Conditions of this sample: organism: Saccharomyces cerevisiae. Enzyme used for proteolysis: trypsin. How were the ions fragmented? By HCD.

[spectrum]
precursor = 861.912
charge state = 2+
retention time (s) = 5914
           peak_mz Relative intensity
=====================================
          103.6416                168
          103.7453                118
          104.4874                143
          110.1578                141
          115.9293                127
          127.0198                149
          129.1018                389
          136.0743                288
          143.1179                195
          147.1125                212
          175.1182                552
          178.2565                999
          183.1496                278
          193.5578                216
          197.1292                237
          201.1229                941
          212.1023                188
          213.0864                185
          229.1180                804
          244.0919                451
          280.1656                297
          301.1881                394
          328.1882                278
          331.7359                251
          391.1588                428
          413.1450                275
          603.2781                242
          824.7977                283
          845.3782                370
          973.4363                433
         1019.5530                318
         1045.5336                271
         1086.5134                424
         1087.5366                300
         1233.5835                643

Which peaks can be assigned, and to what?
y1 +R: 175.1182
y6: 845.3782
y7 +Q: 973.4363
y8 +L: 1086.5134
y9 +F: 1233.5835
b2 +EN: 244.0919
b3 +F: 391.1588
Imm-Y: 136.0743

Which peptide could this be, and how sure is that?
{"ENFVFLQYQYESR": "confident"}

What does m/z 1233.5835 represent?
m/z 1233.5835 represents y9, namely the last 9 residues (FLQYQYESR), charge 1+.